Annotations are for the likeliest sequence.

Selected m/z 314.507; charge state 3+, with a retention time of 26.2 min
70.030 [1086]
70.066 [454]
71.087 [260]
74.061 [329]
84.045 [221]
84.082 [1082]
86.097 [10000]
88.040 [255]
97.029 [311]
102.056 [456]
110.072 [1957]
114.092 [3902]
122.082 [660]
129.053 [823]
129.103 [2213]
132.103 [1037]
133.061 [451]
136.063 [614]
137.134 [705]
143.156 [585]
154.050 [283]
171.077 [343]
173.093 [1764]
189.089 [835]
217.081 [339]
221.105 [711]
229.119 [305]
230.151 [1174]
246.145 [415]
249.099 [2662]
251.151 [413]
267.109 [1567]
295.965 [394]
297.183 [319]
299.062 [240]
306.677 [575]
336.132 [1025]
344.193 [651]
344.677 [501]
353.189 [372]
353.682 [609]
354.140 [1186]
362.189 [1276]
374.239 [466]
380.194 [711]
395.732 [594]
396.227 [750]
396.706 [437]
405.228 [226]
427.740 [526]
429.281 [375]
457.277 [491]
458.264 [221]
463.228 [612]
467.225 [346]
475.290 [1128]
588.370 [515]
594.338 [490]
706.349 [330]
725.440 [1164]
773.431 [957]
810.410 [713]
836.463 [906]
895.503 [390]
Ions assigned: 132.103 is y1 +I, 246.145 is y2 +N, 374.239 is y3 +K, 475.290 is y4 +T, 588.370 is y5 +I, 427.740 is y7 2+ +EH, 217.081 is b2 +SE, 354.140 is b3 +H, 467.225 is b4 +I, 810.410 is b7 +TKN, 114.092 is y1-H2O, 229.119 is y2-NH3, 457.277 is y4-H2O, 458.264 is y4-NH3, 836.463 is y7-H2O, 336.132 is b3-H2O, 396.706 is b7-H2O 2+, 189.089 is a2, 230.151 is TK internal, 249.099 is EH-H2O internal, 251.151 is HI internal, 267.109 is EH internal, 344.193 is TKN internal, 380.194 is EHI internal, 74.061 is Imm-T, 84.045 is Imm-E-H2O, 84.082 is Imm-K-NH3, 86.097 is Imm-L/I, 102.056 is Imm-E, 110.072 is Imm-H
Call: SEHITKNI 99%
PTMs: none
Chemical formula: C40H68N12O14
Bonds covered: 7 of 7
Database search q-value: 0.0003
Protein match: FERM domain-containing protein 4B (FRMD4B, Q9Y2L6)
Position in protein: 883-890
Taxon: Homo sapiens

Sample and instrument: Derived from Homo sapiens. Recorded for this sample: extract: MHC class I immunoprecipitated peptides. Undigested sample; no protease applied. These spectra were measured on orbitrap.